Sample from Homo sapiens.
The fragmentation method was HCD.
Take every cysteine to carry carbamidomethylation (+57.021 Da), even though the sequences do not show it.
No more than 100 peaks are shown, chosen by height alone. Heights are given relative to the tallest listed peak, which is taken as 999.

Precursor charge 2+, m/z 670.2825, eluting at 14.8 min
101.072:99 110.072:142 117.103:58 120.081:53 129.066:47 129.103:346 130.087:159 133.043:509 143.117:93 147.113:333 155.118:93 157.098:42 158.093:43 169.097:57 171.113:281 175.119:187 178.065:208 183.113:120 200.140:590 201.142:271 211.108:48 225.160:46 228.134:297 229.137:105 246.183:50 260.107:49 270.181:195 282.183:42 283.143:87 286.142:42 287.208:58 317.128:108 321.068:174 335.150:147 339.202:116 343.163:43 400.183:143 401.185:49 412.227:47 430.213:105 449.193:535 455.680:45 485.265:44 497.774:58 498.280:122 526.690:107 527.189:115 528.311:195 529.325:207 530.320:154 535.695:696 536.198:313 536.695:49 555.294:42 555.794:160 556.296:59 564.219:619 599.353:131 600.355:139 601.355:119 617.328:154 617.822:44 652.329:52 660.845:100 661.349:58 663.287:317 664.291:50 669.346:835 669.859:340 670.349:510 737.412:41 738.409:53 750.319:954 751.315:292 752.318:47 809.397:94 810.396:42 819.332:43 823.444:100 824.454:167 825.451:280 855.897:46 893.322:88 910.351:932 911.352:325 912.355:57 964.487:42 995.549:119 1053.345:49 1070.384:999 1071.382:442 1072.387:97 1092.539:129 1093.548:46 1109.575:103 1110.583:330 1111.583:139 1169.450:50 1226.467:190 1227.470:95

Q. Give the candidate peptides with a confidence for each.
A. {"LGVCCSVDNCR": 0.99}

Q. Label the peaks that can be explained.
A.
129.103  GV-CO internal
133.043  immonium C(cam)
143.117  a2
157.098  GV internal
158.093  y1-NH3
171.113  b2
175.119  y1
260.107  VC internal
270.181  b3
317.128  GVC internal
321.068  CC internal
335.150  y2
430.213  b4
449.193  y3
455.680  y7^2
526.690  y8-H2O^2
527.189  y8-H2O^2 M+1
535.695  y8^2
536.198  y8^2 M+1
536.695  y8^2 M+2
564.219  y4
663.287  y5
664.291  y5 M+1
750.319  y6
893.322  y7-NH3
910.351  y7
911.352  y7 M+1
912.355  y7 M+2
1070.384  y8
1071.382  y8 M+1
1072.387  y8 M+2
1169.450  y9
1226.467  y10
1227.470  y10 M+1

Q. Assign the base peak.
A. m/z 1070.384 is labelled y8, which refers to the last 8 residues (CCSVDNCR), charge 1+.

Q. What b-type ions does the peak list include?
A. b2, b3 and b4.

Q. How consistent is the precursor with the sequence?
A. The error is +1.9 ppm relative to the theoretical m/z of 670.2812.